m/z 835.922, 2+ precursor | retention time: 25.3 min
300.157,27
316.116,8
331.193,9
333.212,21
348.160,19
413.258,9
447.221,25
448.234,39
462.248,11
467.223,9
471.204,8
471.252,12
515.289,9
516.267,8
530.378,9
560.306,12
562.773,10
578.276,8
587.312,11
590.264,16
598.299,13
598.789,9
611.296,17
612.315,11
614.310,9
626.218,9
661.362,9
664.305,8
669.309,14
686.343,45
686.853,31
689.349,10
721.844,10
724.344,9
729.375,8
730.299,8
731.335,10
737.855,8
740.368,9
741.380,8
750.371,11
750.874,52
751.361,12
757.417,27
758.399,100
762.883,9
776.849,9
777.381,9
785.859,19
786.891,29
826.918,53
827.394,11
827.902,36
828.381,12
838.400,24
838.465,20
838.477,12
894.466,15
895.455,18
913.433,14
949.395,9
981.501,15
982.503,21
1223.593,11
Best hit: VAEFLESHPNVN[Deamidated]SVK - almost certain, 98%
Modified residues: deamidation on N12
Elemental formula: C74H115N19O25
Bonds covered: 12 of 14
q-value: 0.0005
Measured neutral mass: 1669.829 Da
Order not shown by the fragments: V1-A2, S13-V14
Assigned peaks: b3 300.157; y3 333.212; b4 447.221; y4 448.234; internal-LESH 467.223; b5 560.306; b10++ 562.773; b11++ 612.315; y6 661.362; y12++ 686.343; b6 689.349; y7-NH3 741.380; y13++ 750.874; y7 758.399; b14++ 762.883; y14-H2O++ 777.381; precursor-H2O++ 826.918; precursor-NH3++ 827.394; y8 895.455; b8 913.433; y9 982.503; b11 1223.593

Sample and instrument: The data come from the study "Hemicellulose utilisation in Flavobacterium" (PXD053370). The analysed material came from Flavobacterium sp. F52. The sample: strain: DSM2064 (UW101); material: whole cells; medium: minimal A medium with glucose. The peptides result from digestion with trypsin. Mass spectrometer used: Orbitrap Fusion.